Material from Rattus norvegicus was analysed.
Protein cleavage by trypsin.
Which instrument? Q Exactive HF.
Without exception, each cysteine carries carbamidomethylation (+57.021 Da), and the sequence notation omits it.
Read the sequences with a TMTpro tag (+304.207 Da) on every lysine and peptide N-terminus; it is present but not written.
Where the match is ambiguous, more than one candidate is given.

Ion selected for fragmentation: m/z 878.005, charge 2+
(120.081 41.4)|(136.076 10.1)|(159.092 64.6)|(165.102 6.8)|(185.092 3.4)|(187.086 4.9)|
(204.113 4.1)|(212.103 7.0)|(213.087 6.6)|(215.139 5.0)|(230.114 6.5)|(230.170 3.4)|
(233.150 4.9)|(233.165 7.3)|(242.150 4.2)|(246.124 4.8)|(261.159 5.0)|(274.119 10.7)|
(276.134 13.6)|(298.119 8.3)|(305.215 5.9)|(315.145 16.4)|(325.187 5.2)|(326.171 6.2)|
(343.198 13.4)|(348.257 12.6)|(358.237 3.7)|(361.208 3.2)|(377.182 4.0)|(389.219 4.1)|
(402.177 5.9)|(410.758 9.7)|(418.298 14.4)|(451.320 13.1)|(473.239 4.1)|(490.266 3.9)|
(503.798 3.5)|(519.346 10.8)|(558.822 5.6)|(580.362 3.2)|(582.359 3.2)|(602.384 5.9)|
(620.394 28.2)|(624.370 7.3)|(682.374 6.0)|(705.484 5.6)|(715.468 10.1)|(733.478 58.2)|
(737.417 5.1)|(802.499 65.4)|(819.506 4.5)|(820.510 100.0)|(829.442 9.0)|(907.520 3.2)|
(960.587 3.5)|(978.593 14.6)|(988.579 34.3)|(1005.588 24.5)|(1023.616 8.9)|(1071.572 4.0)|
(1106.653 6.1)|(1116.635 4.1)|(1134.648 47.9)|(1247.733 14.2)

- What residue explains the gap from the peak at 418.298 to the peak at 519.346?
  Delta = 101.048; match: threonine (T) (residue mass 101.048).

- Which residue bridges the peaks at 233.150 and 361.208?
  The peaks are 128.058 apart, matching glutamine (Q) with residue mass 128.059.

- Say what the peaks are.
  233.150 = y(2); 361.208 = y(3); 418.298 = b(1); 519.346 = b(2); 620.394 = b(3); 733.478 = b(4); 820.510 = b(5); 1134.648 = b(7); 1247.733 = b(8); 215.139 = y(2)-H2O; 343.198 = y(3)-H2O; 490.266 = y(4)-H2O; 602.384 = b(3)-H2O; 715.468 = b(4)-H2O; 802.499 = b(5)-H2O; 988.579 = b(6)-H2O; 1116.635 = b(7)-H2O; 705.484 = a(4); 1106.653 = a(7); 212.103 = internal-QT-H2O; 230.114 = internal-QT; 233.165 = internal-LF-CO; 242.150 = internal-QL; 246.124 = internal-SW-CO; 261.159 = internal-LF; 274.119 = internal-SW; 276.134 = internal-FQ; 315.145 = internal-WQ; 377.182 = internal-FQT; 389.219 = internal-QLF; 402.177 = internal-SWQ; 120.081 = imm. F; 159.092 = imm. W; 305.215 = intact tag

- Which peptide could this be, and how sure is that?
  LTTLSWQLFQTL (secure)